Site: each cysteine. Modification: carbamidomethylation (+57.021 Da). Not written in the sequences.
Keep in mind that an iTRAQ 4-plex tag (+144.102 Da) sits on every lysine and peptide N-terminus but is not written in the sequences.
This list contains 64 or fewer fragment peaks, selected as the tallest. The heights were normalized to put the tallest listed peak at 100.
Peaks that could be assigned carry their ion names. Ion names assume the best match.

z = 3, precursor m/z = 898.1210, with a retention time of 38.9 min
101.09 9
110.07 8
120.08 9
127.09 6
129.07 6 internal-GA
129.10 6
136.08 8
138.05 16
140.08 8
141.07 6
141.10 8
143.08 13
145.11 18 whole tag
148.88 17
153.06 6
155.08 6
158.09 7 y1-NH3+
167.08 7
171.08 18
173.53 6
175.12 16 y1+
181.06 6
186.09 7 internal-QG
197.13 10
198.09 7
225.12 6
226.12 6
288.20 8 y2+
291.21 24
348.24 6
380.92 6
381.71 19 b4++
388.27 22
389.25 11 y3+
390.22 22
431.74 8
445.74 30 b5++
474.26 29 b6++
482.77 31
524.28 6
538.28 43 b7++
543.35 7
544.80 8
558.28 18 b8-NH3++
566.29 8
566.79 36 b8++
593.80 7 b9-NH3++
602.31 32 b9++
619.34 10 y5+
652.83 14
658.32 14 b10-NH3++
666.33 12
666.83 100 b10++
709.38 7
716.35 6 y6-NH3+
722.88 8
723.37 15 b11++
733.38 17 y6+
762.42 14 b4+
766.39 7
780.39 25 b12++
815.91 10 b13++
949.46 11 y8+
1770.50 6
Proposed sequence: KGCQQGQGAEINAISENTETLR [99%]
PTMs: only the fixed ones; Calculated monoisotopic mass: 2691.3490 Da; Error: -2.9 ppm; Intensity explained: 56%; Observed mass: 2691.341 Da

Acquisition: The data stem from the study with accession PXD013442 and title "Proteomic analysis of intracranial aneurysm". Biological source: Homo sapiens. Conditions of this sample: material: brain vessel tissue; groups in itraq mix: control and three intracranial aneurysm subgroups (pooled). The proteins had been digested by trypsin. Tandem mass spectra were obtained on LTQ Orbitrap by means of HCD fragmentation.